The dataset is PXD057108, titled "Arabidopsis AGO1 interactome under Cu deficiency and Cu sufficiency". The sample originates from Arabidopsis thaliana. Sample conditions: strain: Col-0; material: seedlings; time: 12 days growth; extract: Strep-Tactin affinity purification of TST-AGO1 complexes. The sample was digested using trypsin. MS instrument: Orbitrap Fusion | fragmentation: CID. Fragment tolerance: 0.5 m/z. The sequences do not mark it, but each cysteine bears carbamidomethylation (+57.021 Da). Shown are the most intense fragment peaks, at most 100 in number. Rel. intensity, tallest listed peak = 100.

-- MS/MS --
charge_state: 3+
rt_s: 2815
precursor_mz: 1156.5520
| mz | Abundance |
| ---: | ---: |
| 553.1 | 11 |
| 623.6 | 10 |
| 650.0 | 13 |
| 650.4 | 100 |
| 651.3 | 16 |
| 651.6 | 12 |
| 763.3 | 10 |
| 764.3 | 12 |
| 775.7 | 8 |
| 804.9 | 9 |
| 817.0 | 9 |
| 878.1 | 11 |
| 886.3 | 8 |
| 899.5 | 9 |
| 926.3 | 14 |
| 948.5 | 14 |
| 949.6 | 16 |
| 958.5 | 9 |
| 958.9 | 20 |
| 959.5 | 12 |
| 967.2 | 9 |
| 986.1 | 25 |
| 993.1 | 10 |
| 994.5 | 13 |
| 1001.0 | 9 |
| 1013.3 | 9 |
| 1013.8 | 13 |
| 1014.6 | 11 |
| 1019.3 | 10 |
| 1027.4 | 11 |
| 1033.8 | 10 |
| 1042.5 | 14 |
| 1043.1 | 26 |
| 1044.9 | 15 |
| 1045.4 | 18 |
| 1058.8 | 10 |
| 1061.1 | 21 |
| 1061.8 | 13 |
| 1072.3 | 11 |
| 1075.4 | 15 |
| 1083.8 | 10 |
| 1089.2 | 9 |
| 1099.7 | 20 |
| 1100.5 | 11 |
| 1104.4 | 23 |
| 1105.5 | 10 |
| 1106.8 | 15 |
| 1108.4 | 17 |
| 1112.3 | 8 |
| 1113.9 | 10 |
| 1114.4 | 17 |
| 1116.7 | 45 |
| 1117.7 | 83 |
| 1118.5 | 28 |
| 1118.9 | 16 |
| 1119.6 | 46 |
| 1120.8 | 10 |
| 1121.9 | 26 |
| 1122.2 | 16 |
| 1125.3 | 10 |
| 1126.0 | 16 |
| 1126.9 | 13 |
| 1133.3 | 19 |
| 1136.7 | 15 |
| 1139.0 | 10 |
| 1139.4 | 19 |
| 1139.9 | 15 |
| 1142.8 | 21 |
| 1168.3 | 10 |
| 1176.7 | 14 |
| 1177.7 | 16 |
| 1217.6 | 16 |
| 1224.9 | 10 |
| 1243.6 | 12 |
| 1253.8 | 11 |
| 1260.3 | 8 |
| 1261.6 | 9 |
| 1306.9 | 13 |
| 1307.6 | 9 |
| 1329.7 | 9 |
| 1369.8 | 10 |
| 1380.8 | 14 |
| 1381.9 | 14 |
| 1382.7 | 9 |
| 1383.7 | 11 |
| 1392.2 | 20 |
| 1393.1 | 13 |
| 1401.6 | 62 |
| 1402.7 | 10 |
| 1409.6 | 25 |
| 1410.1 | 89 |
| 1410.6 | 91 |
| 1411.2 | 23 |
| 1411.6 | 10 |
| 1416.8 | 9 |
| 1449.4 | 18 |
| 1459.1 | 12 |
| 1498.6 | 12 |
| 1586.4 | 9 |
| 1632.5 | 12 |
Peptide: GPQTVHDASNQSFQQYGNQYTPAGQLPPPPSR
P(correct): 90%
Calculated mass: 3466.6290 Da; Precursor error: +1.5 ppm; Intensity explained: 22%; Bonds covered: 9 of 31; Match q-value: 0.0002
Fragment assignments:
mz,ion
553.1,y5
650.4,y6
651.3,y6 iso1
763.3,y7
948.5,y9
986.1,y18²⁺
1116.7,y11
1126.0,b20²⁺
1176.7,b21²⁺
1217.6,y12
1369.8,b13
1380.8,y13
1381.9,y13 iso1
1410.1,b26²⁺